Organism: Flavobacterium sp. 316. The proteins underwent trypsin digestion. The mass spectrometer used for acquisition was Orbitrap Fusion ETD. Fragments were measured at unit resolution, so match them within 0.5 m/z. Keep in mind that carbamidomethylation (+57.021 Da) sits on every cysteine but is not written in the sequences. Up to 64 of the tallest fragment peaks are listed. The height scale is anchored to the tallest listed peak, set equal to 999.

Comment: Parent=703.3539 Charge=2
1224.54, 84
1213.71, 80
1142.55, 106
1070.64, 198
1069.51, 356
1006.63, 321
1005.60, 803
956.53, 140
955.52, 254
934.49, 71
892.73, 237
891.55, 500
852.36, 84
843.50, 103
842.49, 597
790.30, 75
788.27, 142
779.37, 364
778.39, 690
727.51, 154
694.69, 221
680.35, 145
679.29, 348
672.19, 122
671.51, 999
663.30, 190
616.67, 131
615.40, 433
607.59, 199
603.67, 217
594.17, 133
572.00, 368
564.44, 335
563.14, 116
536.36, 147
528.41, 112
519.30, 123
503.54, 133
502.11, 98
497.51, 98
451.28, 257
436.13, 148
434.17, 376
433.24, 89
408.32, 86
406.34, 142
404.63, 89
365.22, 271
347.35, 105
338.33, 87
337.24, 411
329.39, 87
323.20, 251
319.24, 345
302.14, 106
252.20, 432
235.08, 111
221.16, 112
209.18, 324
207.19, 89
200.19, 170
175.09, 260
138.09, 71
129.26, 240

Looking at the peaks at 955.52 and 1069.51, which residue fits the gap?
The peaks are 113.99 apart, matching asparagine (N) with residue mass 114.04.

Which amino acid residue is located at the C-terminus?
Residue: arginine (R).

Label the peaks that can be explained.
y1 = 175.09 | y6 = 679.29 | y7 = 842.49 | y8 = 955.52 | y9 = 1069.51 | b2 = 200.19 | b3 = 337.24 | b4 = 451.28 | b5 = 564.44 | b6 = 727.51 | b3-18 = 319.24 | b4-18 = 433.24 | b10-18 = 1142.55 | b11-18 = 1213.71 | a5 = 536.36 | y6 M+1 = 680.35 | y7 M+1 = 843.50 | y8 M+1 = 956.53 | y9 M+1 = 1070.64

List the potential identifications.
KAHNIYGTQM(+15.99)AR
Certainty: confident, 99%